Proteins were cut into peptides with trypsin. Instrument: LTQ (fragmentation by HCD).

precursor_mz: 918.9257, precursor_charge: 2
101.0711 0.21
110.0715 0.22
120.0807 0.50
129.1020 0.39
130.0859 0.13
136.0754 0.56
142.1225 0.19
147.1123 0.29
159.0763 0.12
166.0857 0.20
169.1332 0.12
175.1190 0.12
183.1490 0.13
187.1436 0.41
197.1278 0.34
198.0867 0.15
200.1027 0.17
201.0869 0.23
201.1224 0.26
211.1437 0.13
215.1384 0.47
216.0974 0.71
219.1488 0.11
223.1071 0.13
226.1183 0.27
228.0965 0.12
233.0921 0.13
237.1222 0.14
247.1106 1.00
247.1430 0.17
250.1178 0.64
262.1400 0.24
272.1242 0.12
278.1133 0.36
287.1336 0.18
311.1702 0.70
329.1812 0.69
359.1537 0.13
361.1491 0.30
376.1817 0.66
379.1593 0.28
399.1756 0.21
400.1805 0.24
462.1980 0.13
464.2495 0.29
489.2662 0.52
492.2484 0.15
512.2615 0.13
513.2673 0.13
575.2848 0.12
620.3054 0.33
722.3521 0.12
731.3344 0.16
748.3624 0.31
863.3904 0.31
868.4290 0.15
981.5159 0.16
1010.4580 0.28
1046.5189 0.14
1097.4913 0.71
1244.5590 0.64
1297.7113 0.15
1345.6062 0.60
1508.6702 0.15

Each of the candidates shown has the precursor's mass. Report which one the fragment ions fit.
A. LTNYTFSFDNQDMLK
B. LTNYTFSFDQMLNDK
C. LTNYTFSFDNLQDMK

Final answer: B, LTNYTFSFDQMLNDK. The matched b and y ions number 11 for A, 15 for B and 11 for C.

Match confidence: 99%
Ion assignments: 101.0711 -> imm. Q; 120.0807 -> imm. F; 129.1020 -> y(1)-H2O; 130.0859 -> y(1)-NH3; 136.0754 -> imm. Y; 147.1123 -> y(1); 187.1436 -> a(2); 197.1278 -> b(2)-H2O; 198.0867 -> internal TN-H2O; 215.1384 -> b(2); 216.0974 -> internal TN; 250.1178 -> internal NY-CO; 262.1400 -> y(2); 278.1133 -> internal NY; 311.1702 -> b(3)-H2O; 329.1812 -> b(3); 359.1537 -> y(3)-NH3; 361.1491 -> internal TNY-H2O; 376.1817 -> y(3); 379.1593 -> internal TNY; 464.2495 -> a(4); 489.2662 -> y(4); 492.2484 -> b(4); 575.2848 -> b(5)-H2O; 620.3054 -> y(5); 722.3521 -> b(6)-H2O; 731.3344 -> y(6)-NH3; 748.3624 -> y(6); 863.3904 -> y(7); 1010.4580 -> y(8); 1097.4913 -> y(9); 1244.5590 -> y(10); 1345.6062 -> y(11); 1508.6702 -> y(12)